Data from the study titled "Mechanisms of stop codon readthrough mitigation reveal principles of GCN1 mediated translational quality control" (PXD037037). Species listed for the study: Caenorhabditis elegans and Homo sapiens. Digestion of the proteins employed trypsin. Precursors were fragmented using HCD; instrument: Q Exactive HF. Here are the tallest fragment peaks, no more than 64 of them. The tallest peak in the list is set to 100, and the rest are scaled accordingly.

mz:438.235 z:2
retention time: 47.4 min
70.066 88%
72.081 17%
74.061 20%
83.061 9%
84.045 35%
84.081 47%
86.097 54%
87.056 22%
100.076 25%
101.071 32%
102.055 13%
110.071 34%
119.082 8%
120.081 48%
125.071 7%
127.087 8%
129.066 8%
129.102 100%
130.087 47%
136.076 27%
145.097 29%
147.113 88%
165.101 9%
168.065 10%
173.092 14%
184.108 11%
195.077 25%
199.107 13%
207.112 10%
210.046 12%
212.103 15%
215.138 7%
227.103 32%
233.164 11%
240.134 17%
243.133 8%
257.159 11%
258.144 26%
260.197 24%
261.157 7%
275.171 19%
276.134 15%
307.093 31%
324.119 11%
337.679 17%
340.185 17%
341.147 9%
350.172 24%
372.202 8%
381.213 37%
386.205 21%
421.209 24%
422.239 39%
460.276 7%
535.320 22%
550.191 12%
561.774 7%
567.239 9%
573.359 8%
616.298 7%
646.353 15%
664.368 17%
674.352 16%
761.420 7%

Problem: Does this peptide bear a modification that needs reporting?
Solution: No, nothing to report.

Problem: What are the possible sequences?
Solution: NPEIFQK, probability 99%

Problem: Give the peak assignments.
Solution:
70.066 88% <immonium P>
72.081 17% <unknown>
74.061 20% <unknown>
83.061 9% <unknown>
84.045 35% <immonium E-H2O>
84.081 47% <immonium K-NH3>
86.097 54% <immonium L/I>
87.056 22% <a1>
100.076 25% <unknown>
101.071 32% <immonium Q>
102.055 13% <immonium E>
110.071 34% <unknown>
119.082 8% <unknown>
120.081 48% <immonium F>
125.071 7% <unknown>
127.087 8% <unknown>
129.066 8% <unknown>
129.102 100% <y1-H2O>
130.087 47% <y1-NH3>
136.076 27% <unknown>
145.097 29% <unknown>
147.113 88% <y1>
165.101 9% <unknown>
168.065 10% <unknown>
173.092 14% <unknown>
184.108 11% <a2>
195.077 25% <b2-NH3>
199.107 13% <internal PE-CO>
207.112 10% <unknown>
210.046 12% <unknown>
212.103 15% <b2>
215.138 7% <internal EI-CO>
227.103 32% <internal PE>
233.164 11% <internal IF-CO>
240.134 17% <unknown>
243.133 8% <internal EI>
257.159 11% <y2-H2O>
258.144 26% <y2-NH3>
260.197 24% <unknown>
261.157 7% <internal IF>
275.171 19% <y2>
276.134 15% <internal FQ>
307.093 31% <unknown>
324.119 11% <b3-NH3>
337.679 17% <unknown>
340.185 17% <internal PEI>
341.147 9% <b3>
350.172 24% <unknown>
372.202 8% <unknown>
381.213 37% <y6++>
386.205 21% <unknown>
421.209 24% <unknown>
422.239 39% <y3>
460.276 7% <unknown>
535.320 22% <y4>
550.191 12% <unknown>
561.774 7% <unknown>
567.239 9% <unknown>
573.359 8% <unknown>
616.298 7% <unknown>
646.353 15% <y5-H2O>
664.368 17% <y5>
674.352 16% <unknown>
761.420 7% <y6>